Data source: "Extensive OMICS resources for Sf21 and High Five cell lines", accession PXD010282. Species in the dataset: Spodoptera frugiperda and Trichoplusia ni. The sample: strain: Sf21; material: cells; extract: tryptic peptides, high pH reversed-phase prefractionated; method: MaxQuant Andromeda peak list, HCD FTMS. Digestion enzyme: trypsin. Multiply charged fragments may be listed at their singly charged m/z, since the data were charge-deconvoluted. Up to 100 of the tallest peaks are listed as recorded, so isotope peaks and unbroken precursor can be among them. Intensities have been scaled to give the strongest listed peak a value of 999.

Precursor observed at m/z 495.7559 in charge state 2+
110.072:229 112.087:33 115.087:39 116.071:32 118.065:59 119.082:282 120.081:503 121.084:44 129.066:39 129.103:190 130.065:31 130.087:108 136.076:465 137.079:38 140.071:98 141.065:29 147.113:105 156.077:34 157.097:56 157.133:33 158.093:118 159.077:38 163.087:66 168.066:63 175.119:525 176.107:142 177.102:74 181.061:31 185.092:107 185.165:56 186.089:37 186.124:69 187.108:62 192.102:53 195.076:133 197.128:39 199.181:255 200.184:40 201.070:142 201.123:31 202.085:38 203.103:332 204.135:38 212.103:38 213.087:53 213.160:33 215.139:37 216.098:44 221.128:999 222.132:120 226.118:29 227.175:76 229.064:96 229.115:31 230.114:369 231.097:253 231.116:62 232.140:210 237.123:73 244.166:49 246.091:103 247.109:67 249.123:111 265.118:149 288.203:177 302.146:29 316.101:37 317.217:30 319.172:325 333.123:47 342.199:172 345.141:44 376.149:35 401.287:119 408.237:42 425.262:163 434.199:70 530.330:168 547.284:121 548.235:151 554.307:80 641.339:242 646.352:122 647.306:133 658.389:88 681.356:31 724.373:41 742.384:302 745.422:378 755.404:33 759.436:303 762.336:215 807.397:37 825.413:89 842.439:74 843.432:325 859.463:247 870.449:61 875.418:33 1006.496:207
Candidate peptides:
1) MNSQELLR - 0.99
Molecular formula: C40H71N13O14S
Theoretical neutral mass: 989.4964 Da
Backbone bonds with an ion: 7 of 7
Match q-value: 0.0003
Observed mass: 989.497 Da
Order taken from the database: none
Ion assignments:
y1 175.119
y2 288.203
y3 401.287
y4 530.330
y5 658.389
y6 745.422
y7 859.463
b2 246.091
b3 333.123
y1-NH3 158.093
y7-NH3 842.439
b2-NH3 229.064
R-NH3 immonium 112.087